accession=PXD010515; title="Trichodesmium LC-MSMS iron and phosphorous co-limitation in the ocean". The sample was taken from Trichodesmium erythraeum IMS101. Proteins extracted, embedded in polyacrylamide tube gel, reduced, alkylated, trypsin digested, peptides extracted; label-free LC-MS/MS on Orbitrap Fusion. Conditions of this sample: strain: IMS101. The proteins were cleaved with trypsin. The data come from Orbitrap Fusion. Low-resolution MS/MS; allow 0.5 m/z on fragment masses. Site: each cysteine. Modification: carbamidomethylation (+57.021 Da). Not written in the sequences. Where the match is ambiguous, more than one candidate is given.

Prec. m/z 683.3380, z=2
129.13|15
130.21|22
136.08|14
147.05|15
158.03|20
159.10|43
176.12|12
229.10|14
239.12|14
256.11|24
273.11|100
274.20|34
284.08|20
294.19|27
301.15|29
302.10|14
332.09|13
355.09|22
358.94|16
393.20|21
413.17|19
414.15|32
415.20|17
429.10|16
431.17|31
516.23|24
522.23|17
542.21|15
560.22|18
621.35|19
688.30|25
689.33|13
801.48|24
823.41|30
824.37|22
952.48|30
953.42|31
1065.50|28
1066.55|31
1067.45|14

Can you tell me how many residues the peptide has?
The peptide is 11 residues long.

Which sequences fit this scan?
NWLESDVEVFK
Confidence: 0.99

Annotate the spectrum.
y1-H2O: 129.13
y1: 147.05
imm W: 159.10
a2: 273.11
b2-NH3: 284.08
y2: 294.19
b2: 301.15
y3: 393.20
b3: 414.15
y4: 522.23
y5: 621.35
y7: 823.41
y8: 952.48
y9: 1065.50

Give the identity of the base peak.
The m/z 273.11 peak is a2, meaning the first 2 residues (NW), charge 1+, minus CO.

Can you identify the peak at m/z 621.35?
m/z 621.35 is due to y5, that is, the last 5 residues (VEVFK), charge 1+.